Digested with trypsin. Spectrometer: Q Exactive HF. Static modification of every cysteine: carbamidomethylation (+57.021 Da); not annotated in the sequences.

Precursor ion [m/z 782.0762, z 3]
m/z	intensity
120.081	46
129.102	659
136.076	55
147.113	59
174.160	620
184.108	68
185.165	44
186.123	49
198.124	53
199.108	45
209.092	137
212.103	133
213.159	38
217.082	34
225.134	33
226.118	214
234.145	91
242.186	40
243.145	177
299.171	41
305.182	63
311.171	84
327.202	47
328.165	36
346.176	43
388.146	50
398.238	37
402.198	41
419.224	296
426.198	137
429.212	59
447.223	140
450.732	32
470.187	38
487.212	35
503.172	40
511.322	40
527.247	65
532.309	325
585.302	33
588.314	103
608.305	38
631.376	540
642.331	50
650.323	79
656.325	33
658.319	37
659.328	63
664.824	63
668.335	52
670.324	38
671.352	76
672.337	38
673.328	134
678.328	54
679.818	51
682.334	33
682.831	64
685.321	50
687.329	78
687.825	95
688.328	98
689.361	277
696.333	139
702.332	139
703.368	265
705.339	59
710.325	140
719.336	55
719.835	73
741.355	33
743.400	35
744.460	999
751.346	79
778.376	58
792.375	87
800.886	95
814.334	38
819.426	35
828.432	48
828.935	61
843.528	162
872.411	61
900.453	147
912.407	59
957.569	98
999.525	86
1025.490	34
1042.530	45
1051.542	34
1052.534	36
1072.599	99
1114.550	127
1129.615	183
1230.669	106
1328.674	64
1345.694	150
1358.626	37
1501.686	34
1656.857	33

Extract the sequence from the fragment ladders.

From precursor m/z 782.0762 and charge 3+, the neutral mass comes to 2343.207 Da.

With water plus a proton (19.018) as the starting point, the y ladder from the C-terminus reads:
y1 147.113: +128.095 = K
y2 234.145: +87.032 = S
y3 305.182: +71.037 = A
y4 419.224: +114.042 = N
y5 532.309: +113.085 = L/I
y6 631.376: +99.067 = V
y7 744.460: +113.084 = L/I
y8 843.528: +99.068 = V
y9 957.569: +114.041 = N
y10 1072.599: +115.030 = D
y11 1129.615: +57.016 = G
y12 1230.669: +101.054 = T
y13 1345.694: +115.025 = D
MH+ exceeds the last y ion by 998.52, corresponding to an unassigned stretch

In the b series, reading runs from the N-terminus and begins at a proton (1.007):
b2 243.145: +242.138 = a gap consistent with E + L/I, or K + N
b? 588.314: +345.169 = an unassigned stretch
b? 689.361: +101.047 = T
b? 900.453: +211.092 = a gap consistent with N + P
b? 999.525: +99.072 = V
b? 1114.550: +115.025 = D
b? 1501.686: +387.136 = an unassigned stretch

Sequence with mass gaps: [242.138 Da][345.169 Da]T[211.092 Da]VDTGDNVLVLNASK. Any L could be I.

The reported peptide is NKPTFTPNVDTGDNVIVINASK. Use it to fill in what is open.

NK weighs 242.138, for the gap of 242.138.
PTF weighs 345.169, for the gap of 345.169.
PN weighs 211.096, for the gap of 211.092.
The peptide's calculated mass is 2343.207 Da.

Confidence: almost certain
Peak labels:
120.081  imm(F)
129.102  y(1)-H2O
147.113  y(1)
184.108  internal-PN-CO
185.165  internal-VI-CO
199.108  internal-PT
212.103  internal-PN
213.159  internal-VI
217.082  internal-DT
225.134  b(2)-H2O
226.118  b(2)-NH3
234.145  y(2)
243.145  b(2)
299.171  internal-INA
305.182  y(3)
311.171  internal-PNV
327.202  internal-KPT
328.165  internal-PTF-H2O
346.176  internal-PTF
388.146  internal-TGDN
398.238  internal-VINA
402.198  y(4)-NH3
419.224  y(4)
426.198  internal-PNVD
447.223  internal-PTFT
450.732  b(8)^2
527.247  internal-PNVDT
532.309  y(5)
588.314  b(5)
608.305  b(11)^2
631.376  y(6)
658.319  internal-PTFTPN
671.352  b(6)-H2O
672.337  b(6)-NH3
685.321  b(13)-H2O^2
689.361  b(6)
744.460  y(7)
751.346  b(14)^2
792.375  b(15)-NH3^2
800.886  b(15)^2
819.426  y(16)-H2O^2
828.432  y(16)^2
828.935  y(16)^2 iso1
843.528  y(8)
900.453  b(8)
957.569  y(9)
999.525  b(9)
1042.530  y(20)-H2O^2
1051.542  y(20)^2
1072.599  y(10)
1114.550  b(10)
1129.615  y(11)
1230.669  y(12)
1328.674  y(13)-NH3
1345.694  y(13)
1501.686  b(14)